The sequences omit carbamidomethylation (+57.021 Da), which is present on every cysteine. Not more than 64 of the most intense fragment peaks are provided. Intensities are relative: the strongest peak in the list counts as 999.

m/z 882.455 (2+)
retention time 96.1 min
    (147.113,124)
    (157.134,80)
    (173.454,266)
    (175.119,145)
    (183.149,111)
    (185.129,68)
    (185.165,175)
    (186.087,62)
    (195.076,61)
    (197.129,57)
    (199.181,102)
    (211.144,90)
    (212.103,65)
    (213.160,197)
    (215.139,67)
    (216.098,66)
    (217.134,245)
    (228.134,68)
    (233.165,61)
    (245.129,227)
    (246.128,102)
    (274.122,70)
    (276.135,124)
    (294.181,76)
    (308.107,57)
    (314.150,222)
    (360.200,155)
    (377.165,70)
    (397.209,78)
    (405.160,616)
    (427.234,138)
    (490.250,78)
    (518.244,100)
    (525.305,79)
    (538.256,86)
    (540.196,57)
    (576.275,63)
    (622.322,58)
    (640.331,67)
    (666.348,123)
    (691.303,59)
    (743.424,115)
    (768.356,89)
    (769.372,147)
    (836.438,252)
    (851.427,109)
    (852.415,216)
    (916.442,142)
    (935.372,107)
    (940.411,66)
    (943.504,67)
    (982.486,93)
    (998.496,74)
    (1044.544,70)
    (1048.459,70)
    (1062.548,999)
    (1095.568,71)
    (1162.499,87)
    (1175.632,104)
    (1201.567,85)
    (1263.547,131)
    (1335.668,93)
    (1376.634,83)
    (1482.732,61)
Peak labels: y1 147.11 | a2 157.13 | b2 185.13 | y2 294.18 | internal-PIGE 397.21 | internal-PFC 405.16 | internal-PFCI 518.24 | internal-PIGEK 525.31 | y4 538.26 | internal-PIGEKD 640.33 | y5 666.35 | y7 852.42 | y9-H2O 1044.54 | y9 1062.55 | y10 1175.63 | y11 1335.67 | y12 1482.73
Proposed sequence: IAPFCIPIGEKDEFK
Confidence: confident
Modifications: only the fixed ones; Calculated mass: 1762.8964 Da; Explained intensity: 37%; Bond coverage: 10 of 14; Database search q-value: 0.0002; From protein: Elongation factor G (fusA, D5REM4); Protein positions: 160-174; Taxon: Fusobacterium nucleatum

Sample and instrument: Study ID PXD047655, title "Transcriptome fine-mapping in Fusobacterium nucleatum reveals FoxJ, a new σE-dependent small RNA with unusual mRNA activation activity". The origin of the sample is Fusobacterium nucleatum subsp. nucleatum ATCC 23726. Experimental condition: strain: ATCC 23726; material: cells; genome: NZ_CP028109.1. Proteins were digested with trypsin. Instrument: Orbitrap Fusion; fragmentation: HCD.